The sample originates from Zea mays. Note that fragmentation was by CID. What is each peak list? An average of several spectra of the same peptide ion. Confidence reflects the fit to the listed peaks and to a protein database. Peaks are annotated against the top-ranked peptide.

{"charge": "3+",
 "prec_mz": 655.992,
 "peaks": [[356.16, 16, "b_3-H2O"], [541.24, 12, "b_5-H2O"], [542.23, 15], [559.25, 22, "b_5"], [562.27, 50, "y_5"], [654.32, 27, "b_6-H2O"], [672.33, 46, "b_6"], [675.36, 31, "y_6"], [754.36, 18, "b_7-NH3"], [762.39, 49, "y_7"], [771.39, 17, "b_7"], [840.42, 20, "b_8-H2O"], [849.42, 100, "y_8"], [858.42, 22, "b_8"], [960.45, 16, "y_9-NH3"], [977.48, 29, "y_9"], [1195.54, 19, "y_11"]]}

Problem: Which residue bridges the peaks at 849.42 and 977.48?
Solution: A residue mass of 128.06, that of glutamine (Q), matches the observed gap of 128.06.

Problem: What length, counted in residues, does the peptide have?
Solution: Number of residues: 18.

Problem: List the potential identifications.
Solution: ELMANLVSMQSSLSDVNK, 99%

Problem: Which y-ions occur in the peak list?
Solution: y5, y6, y7, y8, y9 and y11.